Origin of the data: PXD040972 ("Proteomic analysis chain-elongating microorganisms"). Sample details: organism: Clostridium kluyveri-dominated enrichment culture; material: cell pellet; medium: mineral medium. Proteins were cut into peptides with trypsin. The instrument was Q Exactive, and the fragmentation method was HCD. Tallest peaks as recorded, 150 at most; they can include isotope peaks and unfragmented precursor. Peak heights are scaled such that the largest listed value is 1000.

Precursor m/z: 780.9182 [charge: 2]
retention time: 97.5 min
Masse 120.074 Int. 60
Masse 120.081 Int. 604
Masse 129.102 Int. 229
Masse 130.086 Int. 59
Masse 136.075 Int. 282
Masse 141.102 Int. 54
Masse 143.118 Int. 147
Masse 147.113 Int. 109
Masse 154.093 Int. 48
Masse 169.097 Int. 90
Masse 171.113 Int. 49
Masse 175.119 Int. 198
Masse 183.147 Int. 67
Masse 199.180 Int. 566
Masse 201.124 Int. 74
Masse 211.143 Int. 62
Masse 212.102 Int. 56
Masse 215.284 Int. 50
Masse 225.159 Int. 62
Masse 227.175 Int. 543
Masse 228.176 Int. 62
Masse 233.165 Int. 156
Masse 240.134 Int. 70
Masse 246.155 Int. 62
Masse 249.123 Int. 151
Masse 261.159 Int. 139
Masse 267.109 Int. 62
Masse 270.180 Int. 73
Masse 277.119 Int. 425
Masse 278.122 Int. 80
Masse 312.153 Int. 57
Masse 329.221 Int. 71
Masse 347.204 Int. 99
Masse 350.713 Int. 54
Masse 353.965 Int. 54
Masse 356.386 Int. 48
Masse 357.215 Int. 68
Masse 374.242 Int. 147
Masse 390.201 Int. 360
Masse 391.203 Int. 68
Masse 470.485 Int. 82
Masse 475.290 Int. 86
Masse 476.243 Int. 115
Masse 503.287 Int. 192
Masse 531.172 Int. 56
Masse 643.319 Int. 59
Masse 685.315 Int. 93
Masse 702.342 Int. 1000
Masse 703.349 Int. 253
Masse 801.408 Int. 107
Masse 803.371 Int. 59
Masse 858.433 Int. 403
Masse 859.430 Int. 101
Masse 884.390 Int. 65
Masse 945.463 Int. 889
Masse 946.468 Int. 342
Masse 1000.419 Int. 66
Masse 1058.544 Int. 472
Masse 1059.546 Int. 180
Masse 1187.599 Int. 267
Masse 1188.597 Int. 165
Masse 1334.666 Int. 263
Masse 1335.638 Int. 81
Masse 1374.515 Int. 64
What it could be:
1) ILFELSGVPEETAR	0.99
Mods: none; Formula: C70H113N17O23; Calculated monoisotopic mass: 1559.8195 Da; Precursor mass error: +1.5 ppm; Backbone bonds with an ion: 11 of 13; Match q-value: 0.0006; Observed mass: 1559.822 Da; Stretches of unproven order: P9-E10
Interpreted peaks: {"175.119": "y1", "246.155": "y2", "347.204": "y3", "476.243": "y4", "702.342": "y6", "801.408": "y7", "858.433": "y8", "945.463": "y9", "1058.544": "y10", "1187.599": "y11", "1334.666": "y12", "227.175": "b2", "374.242": "b3", "503.287": "b4", "685.315": "y6-17", "199.180": "a2", "475.290": "a4", "201.124": "internal LS", "233.165": "internal LF-28", "249.123": "internal FE-28", "261.159": "internal LF", "277.119": "internal FE", "357.215": "internal LSGV", "390.201": "internal LFE", "120.081": "F immonium", "228.176": "b2 13C", "278.122": "internal FE 13C", "391.203": "internal LFE 13C", "703.349": "y6 13C", "859.430": "y8 13C", "946.468": "y9 13C", "1059.546": "y10 13C", "1188.597": "y11 13C"}